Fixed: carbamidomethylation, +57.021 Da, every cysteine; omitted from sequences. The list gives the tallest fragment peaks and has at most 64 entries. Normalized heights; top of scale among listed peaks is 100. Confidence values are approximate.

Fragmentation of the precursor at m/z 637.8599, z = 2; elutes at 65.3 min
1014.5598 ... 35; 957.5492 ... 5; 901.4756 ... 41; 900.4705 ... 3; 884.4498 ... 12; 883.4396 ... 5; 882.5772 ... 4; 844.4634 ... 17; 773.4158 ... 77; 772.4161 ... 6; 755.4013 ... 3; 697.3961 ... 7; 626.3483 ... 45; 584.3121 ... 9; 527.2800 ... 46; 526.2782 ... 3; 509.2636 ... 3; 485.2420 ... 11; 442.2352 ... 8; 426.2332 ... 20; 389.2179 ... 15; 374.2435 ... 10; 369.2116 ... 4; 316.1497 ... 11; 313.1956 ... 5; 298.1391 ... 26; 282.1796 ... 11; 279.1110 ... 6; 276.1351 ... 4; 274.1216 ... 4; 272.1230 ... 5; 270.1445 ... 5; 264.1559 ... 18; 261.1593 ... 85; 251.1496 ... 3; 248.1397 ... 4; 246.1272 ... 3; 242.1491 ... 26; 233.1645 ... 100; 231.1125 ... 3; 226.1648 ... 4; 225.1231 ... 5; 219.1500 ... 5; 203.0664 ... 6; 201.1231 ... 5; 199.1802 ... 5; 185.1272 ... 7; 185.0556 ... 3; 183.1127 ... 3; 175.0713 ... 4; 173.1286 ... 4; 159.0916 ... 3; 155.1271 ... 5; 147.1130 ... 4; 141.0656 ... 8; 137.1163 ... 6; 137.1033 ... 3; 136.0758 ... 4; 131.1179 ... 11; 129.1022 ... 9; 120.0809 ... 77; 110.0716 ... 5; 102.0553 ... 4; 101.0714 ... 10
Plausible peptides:
1. LFLQFVTGSPR[+10.0083] 99%
Calculated mass: 1273.7058 Da
Error: -0.5 ppm
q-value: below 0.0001
Precursor neutral mass: 1273.705 Da
Residues the ladder does not order: L1-F2
Assignments:
mz,ion
101.0714,immonium Q
120.0809,immonium F
173.1286,VT-CO internal
183.1127,VT-H2O internal
185.1272,y1
201.1231,VT internal
233.1645,a2
242.1491,LQ internal
248.1397,QF-CO internal
261.1593,b2
276.1351,QF internal
282.1796,y2
369.2116,y3
374.2435,b3
389.2179,FLQ internal
426.2332,y4
442.2352,y8-H2O^2
527.2800,y5
626.3483,y6
755.4013,y7-H2O
773.4158,y7
884.4498,y8-NH3
901.4756,y8
1014.5598,y9

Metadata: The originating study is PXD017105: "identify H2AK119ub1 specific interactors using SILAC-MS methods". The sample is from Homo sapiens. Recorded for this sample: strain: HEK293T; material: nuclear extract pull-down; extract: mononucleosome pull-down, in-gel digest; bait: H2AK119ub1 mononucleosome and unmodified H2A mononucleosome mixed. Peptides were generated by digestion with trypsin. Tandem mass spectra were obtained on Q Exactive by means of HCD fragmentation.